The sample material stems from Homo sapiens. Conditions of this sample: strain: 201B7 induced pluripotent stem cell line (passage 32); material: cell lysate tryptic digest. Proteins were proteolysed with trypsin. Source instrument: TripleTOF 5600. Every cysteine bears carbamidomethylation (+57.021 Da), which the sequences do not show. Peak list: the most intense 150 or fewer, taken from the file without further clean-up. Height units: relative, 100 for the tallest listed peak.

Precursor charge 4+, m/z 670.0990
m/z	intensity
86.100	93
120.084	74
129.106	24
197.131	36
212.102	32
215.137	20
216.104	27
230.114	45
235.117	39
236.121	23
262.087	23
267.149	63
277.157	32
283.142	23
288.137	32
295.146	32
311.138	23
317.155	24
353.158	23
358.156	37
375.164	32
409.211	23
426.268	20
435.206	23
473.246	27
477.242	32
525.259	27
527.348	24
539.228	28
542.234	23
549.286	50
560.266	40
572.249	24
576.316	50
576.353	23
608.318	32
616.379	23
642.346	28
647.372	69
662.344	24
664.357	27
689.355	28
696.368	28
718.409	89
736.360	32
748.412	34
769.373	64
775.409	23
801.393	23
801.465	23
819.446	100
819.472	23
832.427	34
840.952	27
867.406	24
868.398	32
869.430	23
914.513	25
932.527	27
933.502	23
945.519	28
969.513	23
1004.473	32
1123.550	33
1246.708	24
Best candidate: FFGTAVTCLLSPHSQVLTAATQSLK
Match probability: 0.90
Monoisotopic mass: 2676.3945 Da; Matched intensity: 27%; Bond coverage: 7 of 24; Protein's organism: Homo sapiens; Measured neutral mass: 2676.367 Da
Assigned peaks: y6 (647.372); y7 (718.409); y8 (819.446); y9 (932.527); y12 (1246.708); y16^2 (840.952); b2 (295.146); y9-18 (914.513); y15-18^2 (775.409); b4-18 (435.206); a2 (267.149); int. GTA-18 (212.102); int. GTA (230.114); int. HSQ (353.158)